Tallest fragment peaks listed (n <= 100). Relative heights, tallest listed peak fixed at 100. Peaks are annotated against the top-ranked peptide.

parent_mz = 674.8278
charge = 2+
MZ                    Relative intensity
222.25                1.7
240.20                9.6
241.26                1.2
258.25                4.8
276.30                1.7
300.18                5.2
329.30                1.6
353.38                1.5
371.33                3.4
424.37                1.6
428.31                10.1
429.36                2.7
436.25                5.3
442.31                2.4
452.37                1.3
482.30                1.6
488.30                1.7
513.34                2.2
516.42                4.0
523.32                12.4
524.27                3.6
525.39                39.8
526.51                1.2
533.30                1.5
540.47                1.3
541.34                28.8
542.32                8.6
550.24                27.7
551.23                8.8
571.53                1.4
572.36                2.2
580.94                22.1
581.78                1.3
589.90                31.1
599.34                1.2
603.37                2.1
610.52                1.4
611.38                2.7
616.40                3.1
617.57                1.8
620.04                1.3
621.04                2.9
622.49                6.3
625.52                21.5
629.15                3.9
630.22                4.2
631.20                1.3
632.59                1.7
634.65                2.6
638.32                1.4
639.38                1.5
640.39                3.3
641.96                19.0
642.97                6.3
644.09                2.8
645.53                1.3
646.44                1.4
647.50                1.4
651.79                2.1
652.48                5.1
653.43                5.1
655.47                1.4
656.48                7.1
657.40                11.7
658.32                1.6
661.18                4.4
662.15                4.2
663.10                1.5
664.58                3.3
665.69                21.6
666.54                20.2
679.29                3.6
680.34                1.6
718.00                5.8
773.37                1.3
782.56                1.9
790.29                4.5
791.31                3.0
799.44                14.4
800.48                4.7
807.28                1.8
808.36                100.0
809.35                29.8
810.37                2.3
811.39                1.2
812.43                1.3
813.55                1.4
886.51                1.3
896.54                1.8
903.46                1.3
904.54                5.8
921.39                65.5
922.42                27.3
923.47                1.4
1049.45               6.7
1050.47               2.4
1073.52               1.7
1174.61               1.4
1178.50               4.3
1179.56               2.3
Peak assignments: 258.25 = y2-H2O, 300.18 = b3, 428.31 = b4, 429.36 = b4 iso1, 436.25 = y3, 513.34 = a5, 523.32 = b5-H2O, 525.39 = y8 2+, 541.34 = b5, 542.32 = b5 iso1, 550.24 = y4, 551.23 = y4 iso1, 580.94 = y9-H2O 2+, 589.90 = y9 2+, 625.52 = y10 2+, 652.48 = b6-H2O, 665.69 = precursor-H2O 2+, 679.29 = y5, 680.34 = y5 iso1, 790.29 = y6-H2O, 799.44 = b7, 800.48 = b7 iso1, 808.36 = y6, 809.35 = y6 iso1, 921.39 = y7, 922.42 = y7 iso1, 1049.45 = y8, 1050.47 = y8 iso1, 1178.50 = y9, 1179.56 = y9 iso1
Leading candidate: VAEKIEENC[Carbamidomethyl]TR
Confidence in the match: almost certain, 99%
Formula: C54H93N17O21S
Calculated monoisotopic mass: 1347.6453 Da
Mass error: -3.1 ppm
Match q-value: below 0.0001
Neutral mass: 1347.641 Da
Stretches of unproven order: C9-R11

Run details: This one is from Magallana gigas. Sample conditions: material: gill mitochondria; extract: phosphoprotein-enriched mitochondrial proteins. Proteins were proteolysed with trypsin. MS2 resolution: low (0.5 m/z tolerance).